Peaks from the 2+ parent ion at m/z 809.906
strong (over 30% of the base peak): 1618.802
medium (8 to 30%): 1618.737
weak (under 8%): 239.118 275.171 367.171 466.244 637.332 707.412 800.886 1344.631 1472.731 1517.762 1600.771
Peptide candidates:
#1 THQVKIC(cam)DFGSAKQ, 0.99
Modified residues: carbamidomethylation on C7
Share of listed intensity explained: 89%
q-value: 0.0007
Neutral mass: 1617.797 Da
Specificity: one end was not made by the enzyme
Residues the ladder does not order: K5-I6, C7-D8, F9-A12
Interpreted peaks:
239.12	b2
275.17	y2
367.17	b3
466.24	b4
637.33	y6
707.41	b6
800.89	precursor-H2O++
1344.63	b12
1472.73	b13
1517.76	y13
1618.80	precursor

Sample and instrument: Sample source (organism): Arabidopsis thaliana. Protein cleavage by chymotrypsin.